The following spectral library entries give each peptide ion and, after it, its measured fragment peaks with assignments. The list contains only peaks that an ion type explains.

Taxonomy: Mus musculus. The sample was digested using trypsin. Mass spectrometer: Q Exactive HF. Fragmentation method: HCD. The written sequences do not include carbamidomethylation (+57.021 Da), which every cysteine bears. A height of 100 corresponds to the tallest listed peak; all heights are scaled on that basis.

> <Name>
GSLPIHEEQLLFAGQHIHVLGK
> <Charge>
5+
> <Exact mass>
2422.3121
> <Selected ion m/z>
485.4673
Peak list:
120.08/100[Imm-F] 129.07/6[int. AG]
129.10/31[y1-H2O] 130.09/13[y1-NH3]
145.06/8[b2] 147.11/17[y1]
173.13/34[int. SL-CO] 186.12/11[y2-H2O]
191.12/16[int. FA-CO] 199.18/8[int. LL-CO]
201.12/16[int. SL] 204.13/48[y2]
219.11/12[int. FA] 227.17/7[int. LL]
240.13/17[b3-H2O] 251.15/8[int. IH]
267.11/7[int. HE] 317.22/33[y3]
348.20/7[int. PIH] 394.18/5[int. AGQH]
402.24/8[y7^2] 416.28/11[y4]
477.25/7[int. PIHE] 494.79/17[y9^2]
524.21/6[int. HEEQ] 530.30/24[y10^2]
553.34/19[y5] 603.84/26[y11^2]
606.28/12[int. PIHEE] 660.37/7[y12^2]
666.42/11[y6] 734.34/36[int. PIHEEQ]
803.48/12[y7] 863.43/6[b8]
988.56/7[y9] 991.47/16[b9]
Estimated confidence: very high